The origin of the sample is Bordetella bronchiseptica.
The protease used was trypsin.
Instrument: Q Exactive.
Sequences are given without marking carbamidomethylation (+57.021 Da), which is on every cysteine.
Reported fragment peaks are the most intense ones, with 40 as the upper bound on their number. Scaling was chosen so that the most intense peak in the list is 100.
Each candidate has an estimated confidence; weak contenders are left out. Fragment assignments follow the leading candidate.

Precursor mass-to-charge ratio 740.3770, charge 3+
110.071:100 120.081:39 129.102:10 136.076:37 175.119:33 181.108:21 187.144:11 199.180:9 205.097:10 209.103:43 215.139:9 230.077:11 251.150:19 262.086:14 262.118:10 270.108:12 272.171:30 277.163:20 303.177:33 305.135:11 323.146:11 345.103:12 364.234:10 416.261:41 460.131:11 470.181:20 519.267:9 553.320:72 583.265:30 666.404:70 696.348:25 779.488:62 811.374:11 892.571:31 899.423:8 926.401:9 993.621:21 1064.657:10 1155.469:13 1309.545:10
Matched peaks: y(1) 175.119 | y(3) 303.177 | y(4) 416.261 | y(5) 553.320 | y(5)²⁺ 277.163 | y(6) 666.404 | y(7) 779.488 | y(8) 892.571 | y(9) 993.621 | y(10) 1064.657 | b(2) 209.103 | b(3) 323.146 | b(4) 470.181 | b(5) 583.265 | b(6) 696.348 | b(7) 811.374 | b(8) 926.401 | b(11) 1155.469 | b(3)-H2O 305.135 | b(5)-CH4SO 519.267 | b(13)-H2O 1309.545 | a(2) 181.108 | internal-TL-CO 187.144 | internal-TL 215.139 | internal-DGG 230.077 | internal-LH 251.150 | internal-NM(ox) 262.086 | internal-DDGG 345.103 | internal-LLH 364.234 | imm. H 110.071
Leading candidate: HANM(ox)ILDDGGDATLLLHLGAR
Confidence in the match: 99%
Modified residues: oxidation on M4
Monoisotopic mass: 2218.1165 Da
Bonds covered: 16 of 20
Organism: Bordetella bronchiseptica